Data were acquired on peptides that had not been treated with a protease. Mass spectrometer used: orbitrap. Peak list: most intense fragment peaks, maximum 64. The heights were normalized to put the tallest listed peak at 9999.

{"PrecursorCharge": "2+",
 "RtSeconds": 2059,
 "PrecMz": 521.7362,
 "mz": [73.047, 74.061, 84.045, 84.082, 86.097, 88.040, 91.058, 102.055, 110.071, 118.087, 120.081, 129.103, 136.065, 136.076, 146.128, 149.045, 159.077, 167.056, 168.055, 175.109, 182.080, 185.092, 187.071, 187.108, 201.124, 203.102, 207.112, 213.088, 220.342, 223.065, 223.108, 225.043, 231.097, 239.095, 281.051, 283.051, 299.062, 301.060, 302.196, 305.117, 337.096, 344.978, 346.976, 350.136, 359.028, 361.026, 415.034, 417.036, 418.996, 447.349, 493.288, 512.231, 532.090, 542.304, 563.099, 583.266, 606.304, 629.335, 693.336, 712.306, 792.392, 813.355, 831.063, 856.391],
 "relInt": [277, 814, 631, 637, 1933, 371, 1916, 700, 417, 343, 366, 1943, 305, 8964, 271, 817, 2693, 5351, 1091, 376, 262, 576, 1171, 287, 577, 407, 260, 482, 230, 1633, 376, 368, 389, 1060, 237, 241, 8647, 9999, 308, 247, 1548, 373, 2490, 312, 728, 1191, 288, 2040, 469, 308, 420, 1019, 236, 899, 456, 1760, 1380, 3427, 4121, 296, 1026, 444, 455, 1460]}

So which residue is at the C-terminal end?
That is valine (V).

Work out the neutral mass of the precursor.
Applying (m/z − 1.00728) × 2 yields 1041.458 Da.

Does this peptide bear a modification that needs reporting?
Modified: yes (oxidation on M7).

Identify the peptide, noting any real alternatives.
DAYSGRM[Oxidation]AGV
Est. probability: 0.98

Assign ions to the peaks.
118.087 = y1 +V, 175.109 = y2 +G, 606.304 = y6, 693.336 = y7 +S, 856.391 = y8 +Y, 187.071 = b2 +DA, 350.136 = b3 +Y, 542.304 = y6-CH4SO, 629.335 = y7-CH4SO, 88.040 = a1, 159.077 = a2, 136.076 = imm. Y
Likely interfering peptide: ETTEAACRY, 2+, precursor 522.23. Ions: 182.080 = y1, 231.097 = b2, 512.231 = y4, 583.266 = y5, 712.306 = y6, 813.355 = y7